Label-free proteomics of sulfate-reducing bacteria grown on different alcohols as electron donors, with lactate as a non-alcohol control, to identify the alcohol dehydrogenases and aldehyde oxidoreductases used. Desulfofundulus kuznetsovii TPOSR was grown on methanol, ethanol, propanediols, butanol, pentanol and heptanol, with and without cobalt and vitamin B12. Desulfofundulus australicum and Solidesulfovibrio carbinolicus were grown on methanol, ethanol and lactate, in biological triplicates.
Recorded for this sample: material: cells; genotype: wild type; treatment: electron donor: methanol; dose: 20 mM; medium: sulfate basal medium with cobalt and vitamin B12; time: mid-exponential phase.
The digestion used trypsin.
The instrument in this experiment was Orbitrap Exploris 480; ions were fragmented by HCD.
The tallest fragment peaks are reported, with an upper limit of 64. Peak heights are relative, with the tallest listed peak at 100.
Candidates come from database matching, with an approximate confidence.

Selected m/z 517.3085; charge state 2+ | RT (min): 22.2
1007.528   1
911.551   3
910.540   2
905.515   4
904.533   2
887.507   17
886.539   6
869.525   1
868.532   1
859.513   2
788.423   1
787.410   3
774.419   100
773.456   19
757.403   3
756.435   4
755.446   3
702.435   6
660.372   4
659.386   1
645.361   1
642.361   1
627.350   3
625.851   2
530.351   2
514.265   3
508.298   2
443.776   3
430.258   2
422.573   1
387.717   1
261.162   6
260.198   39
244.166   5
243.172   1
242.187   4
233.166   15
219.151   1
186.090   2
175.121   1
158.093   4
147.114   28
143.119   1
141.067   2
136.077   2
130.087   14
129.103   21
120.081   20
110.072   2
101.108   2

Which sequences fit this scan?
FLIREDLK [secure]

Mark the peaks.
101.11 [immonium K] | 120.08 [immonium F] | 129.10 [y1-H2O] | 130.09 [y1-NH3] | 147.11 [y1] | 233.17 [a2] | 242.19 [y2-H2O] | 243.17 [y2-NH3] | 260.20 [y2] | 261.16 [b2] | 387.72 [b6^2] | 443.78 [y7^2] | 508.30 [parent-H2O^2] | 514.27 [IRED internal] | 530.35 [b4] | 642.36 [b5-NH3] | 659.39 [b5] | 660.37 [y5] | 755.45 [y6-H2O] | 756.44 [y6-NH3] | 773.46 [y6] | 774.42 [b6] | 859.51 [a7] | 868.53 [y7-H2O] | 869.53 [y7-NH3] | 886.54 [y7] | 887.51 [b7]

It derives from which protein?
Acyl-CoA synthetase (C3Y92_09050, A0A4P6HLD0, Solidesulfovibrio carbinolicus), residues 297 to 304.

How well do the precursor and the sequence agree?
Calculation gives m/z 517.3057, hence an error of +5.5 ppm.

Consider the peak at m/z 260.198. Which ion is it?
Peak m/z 260.198 -> y2: the last 2 residues (LK), charge 1+.